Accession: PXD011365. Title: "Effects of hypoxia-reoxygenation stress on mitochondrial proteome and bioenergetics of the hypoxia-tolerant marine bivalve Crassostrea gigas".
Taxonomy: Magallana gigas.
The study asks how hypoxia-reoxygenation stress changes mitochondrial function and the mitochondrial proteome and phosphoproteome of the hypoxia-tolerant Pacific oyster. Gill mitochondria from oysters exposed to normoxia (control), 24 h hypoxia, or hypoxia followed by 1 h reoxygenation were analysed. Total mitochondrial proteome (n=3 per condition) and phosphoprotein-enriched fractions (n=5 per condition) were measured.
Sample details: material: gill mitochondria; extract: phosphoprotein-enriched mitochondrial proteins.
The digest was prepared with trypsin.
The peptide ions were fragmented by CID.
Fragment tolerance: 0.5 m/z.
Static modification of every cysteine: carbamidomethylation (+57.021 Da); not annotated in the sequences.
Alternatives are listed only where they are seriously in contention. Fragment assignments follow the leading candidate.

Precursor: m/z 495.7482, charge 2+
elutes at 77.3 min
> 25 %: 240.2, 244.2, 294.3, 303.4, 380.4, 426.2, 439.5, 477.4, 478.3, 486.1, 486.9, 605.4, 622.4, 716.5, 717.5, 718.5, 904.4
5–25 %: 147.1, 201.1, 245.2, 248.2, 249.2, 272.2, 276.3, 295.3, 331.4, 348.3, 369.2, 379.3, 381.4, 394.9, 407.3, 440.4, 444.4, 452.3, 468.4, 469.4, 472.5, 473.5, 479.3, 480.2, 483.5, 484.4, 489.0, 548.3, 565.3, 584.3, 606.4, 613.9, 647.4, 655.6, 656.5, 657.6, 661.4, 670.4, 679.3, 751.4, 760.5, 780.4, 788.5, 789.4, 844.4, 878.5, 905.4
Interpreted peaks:
m/z 426.2: b4
m/z 486.9: precursor-H2O++
m/z 294.3: y2
m/z 477.4: y4-NH3
m/z 622.4: y6
m/z 240.2: b2
m/z 605.4: y6-NH3
m/z 751.4: y7
m/z 407.3: y3
m/z 844.4: b8
m/z 679.3: b7-H2O
m/z 606.4: y6-NH3 isotope
m/z 369.2: b3
m/z 584.3: b6
m/z 147.1: y1
m/z 565.3: y5
Suggested sequence: [Gln->pyro-Glu]-QQEGASLFK
Probability: 0.99
Modifications: cyclisation to pyroglutamate on the N-terminus
Chemical formula: C44H67N11O15
Theoretical neutral mass: 989.4818 Da
Matched intensity: 35%
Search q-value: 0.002
Neutral mass: 989.482 Da